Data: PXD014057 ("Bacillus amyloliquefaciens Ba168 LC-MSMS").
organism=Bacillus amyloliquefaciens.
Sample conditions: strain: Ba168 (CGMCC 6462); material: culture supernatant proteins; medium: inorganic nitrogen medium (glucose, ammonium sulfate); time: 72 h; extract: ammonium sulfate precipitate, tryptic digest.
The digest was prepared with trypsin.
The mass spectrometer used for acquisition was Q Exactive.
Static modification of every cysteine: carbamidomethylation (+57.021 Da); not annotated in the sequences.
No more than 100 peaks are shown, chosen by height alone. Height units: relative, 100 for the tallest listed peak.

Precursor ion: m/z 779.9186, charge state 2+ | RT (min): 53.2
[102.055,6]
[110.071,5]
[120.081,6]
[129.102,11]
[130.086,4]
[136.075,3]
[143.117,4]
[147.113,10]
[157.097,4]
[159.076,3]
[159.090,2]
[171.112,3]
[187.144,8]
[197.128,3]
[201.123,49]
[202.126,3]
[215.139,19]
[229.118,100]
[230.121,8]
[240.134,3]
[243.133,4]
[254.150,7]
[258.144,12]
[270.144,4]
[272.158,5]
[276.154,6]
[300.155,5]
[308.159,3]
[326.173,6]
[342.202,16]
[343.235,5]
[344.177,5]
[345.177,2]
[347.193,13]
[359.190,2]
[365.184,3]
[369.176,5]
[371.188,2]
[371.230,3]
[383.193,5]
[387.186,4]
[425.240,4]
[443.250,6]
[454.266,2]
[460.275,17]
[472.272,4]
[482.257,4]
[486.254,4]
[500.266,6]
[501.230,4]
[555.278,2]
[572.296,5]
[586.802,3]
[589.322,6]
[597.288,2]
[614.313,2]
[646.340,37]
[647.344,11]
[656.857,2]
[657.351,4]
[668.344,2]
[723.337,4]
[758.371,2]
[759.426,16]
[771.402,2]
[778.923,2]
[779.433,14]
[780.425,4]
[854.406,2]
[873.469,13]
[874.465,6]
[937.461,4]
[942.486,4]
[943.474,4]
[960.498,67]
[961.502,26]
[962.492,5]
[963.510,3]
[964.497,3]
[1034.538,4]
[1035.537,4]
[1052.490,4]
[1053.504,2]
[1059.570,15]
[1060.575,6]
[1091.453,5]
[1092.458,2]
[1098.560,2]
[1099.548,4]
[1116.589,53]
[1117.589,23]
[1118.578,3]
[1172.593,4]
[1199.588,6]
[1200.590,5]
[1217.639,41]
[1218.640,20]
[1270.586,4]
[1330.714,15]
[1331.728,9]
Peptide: VELTGVSNIGELAEK
Confidence in the match: high
Calculated mass: 1557.8250 Da
Matched intensity: 81%
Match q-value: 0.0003
Order not shown by the fragments: V1-E2
Annotated peaks: {"229.118": "b2", "960.498": "y9", "1116.589": "y11", "201.123": "a2", "1217.639": "y12", "646.340": "y6", "961.502": "y9+i", "1117.589": "y11+i", "1218.640": "y12+i", "215.139": "int LT", "460.275": "y4", "759.426": "y7", "342.202": "b3", "1059.570": "y10", "1330.714": "y13", "347.193": "y3", "873.469": "y8", "258.144": "y2-H2O", "129.102": "y1-H2O", "647.344": "y6+i", "147.113": "y1", "1331.728": "y13+i", "187.144": "int LT-CO", "230.121": "b2+i", "254.150": "int LTG-H2O", "1060.575": "y10+i", "276.154": "y2", "500.266": "b5", "874.465": "y8+i", "589.322": "y5", "102.055": "imm. E", "443.250": "b4", "272.158": "int LTG", "572.296": "y5-NH3", "300.155": "int IGE", "143.117": "int IG-CO", "425.240": "b4-H2O", "482.257": "b5-H2O", "130.086": "y1-NH3", "943.474": "y9-NH3", "243.133": "int EL", "942.486": "y9-H2O", "657.351": "y13-NH3^2", "1099.548": "b11", "157.097": "int GV", "197.128": "int LT-H2O", "202.126": "a2+i", "159.076": "int TG", "171.112": "int IG", "371.230": "int LTGV", "345.177": "int TGVS", "656.857": "y13-H2O^2", "771.402": "p-NH3^2"}